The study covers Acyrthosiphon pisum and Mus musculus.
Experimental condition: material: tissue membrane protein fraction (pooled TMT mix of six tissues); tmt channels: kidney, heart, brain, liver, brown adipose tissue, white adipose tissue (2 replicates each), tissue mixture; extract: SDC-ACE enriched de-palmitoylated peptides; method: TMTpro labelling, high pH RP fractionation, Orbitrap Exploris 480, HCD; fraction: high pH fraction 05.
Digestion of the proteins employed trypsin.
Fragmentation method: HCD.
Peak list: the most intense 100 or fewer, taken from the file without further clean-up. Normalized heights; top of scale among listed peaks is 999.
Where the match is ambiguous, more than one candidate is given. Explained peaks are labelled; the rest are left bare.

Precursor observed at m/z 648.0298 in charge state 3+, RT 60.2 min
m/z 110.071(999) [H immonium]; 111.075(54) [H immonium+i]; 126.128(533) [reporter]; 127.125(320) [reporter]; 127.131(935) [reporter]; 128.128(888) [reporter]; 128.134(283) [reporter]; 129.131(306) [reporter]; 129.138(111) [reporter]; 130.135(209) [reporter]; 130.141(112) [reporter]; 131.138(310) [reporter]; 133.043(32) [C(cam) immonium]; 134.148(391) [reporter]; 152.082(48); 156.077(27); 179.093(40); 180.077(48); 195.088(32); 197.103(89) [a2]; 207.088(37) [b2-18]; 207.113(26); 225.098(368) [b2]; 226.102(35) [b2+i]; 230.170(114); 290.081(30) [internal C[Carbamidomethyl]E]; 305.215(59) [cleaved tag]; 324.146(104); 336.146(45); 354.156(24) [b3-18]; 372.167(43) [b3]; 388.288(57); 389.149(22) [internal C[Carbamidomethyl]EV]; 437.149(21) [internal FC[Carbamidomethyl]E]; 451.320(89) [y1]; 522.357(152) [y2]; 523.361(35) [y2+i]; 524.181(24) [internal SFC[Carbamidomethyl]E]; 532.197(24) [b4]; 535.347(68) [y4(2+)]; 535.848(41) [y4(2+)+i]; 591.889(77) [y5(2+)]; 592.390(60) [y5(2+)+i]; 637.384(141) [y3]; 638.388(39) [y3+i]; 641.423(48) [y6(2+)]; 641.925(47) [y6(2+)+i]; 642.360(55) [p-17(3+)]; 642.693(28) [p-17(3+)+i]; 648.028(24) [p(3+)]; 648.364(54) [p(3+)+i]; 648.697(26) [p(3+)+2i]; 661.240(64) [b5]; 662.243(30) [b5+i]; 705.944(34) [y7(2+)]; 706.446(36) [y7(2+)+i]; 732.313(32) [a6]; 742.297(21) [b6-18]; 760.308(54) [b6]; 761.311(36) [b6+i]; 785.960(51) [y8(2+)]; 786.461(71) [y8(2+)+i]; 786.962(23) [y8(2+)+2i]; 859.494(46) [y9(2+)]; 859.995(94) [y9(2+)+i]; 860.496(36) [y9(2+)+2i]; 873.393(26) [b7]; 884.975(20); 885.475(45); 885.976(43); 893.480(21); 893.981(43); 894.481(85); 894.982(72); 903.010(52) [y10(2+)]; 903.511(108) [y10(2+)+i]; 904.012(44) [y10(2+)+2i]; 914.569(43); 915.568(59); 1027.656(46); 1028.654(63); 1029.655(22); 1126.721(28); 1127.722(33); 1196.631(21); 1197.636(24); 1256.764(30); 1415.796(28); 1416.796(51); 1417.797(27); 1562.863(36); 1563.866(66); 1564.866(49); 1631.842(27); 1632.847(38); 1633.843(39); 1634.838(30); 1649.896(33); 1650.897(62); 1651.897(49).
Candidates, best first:
- HSFC[Carbamidomethyl]EVLK[TMTpro]DAK[TMTpro], 99%
Molecular formula: C74[13C]14H142N18[15N]4O24S
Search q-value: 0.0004
Source protein: NADH-ubiquinone oxidoreductase 75 kDa subunit, mitochondrial (Ndufs1, Q91VD9)
Location: 460-470
Stretches of unproven order: none